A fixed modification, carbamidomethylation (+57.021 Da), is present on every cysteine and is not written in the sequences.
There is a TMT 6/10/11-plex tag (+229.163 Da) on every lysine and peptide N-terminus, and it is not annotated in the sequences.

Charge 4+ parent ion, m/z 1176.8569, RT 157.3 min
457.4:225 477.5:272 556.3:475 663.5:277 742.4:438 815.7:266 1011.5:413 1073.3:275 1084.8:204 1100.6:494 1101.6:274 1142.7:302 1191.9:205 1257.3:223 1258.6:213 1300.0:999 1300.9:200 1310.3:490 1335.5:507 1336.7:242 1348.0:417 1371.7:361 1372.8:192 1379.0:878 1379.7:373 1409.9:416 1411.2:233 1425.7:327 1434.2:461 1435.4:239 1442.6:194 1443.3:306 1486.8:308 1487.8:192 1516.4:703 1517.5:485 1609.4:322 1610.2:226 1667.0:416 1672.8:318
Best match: NLVWTSGISALDGEFQSASEVDFYIDKDMIHIADTK at M+1
Match probability: 0.90
Other possibilities: none in contention
Modifications: only the fixed ones
Elemental formula: C203[13C]12H331N46[15N]3O66S
Calculated monoisotopic mass: 4702.4085 Da
Annotation:
477.5,y(2)
663.5,y(4)
815.7,y(10)++
1084.8,y(14)++
1191.9,y(16)++
1300.0,y(18)++
1335.5,y(19)++
1379.0,y(20)++
1442.6,y(21)++
1516.4,y(22)++
1609.4,y(24)++
1073.3,y(24)+++
1667.0,y(25)++
556.3,b(3)
742.4,b(4)
1100.6,b(8)
1371.7,b(11)
1486.8,b(12)
1672.8,b(14)
1310.3,b(31)+++
1348.0,b(32)+++
1409.9,b(34)+++
457.4,y(6)++ or b(2)
1011.5,y(22)+++ or y(13)++
1258.6,b(10) or y(30)+++
1101.6,b(8) iso1
1372.8,b(11) iso1
1487.8,b(12) iso1

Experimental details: Sample: Homo sapiens. The peptides result from digestion with trypsin. The instrument was Orbitrap Fusion Lumos, and the fragmentation method was CID. The fragment scans are low resolution (about ±0.5 m/z).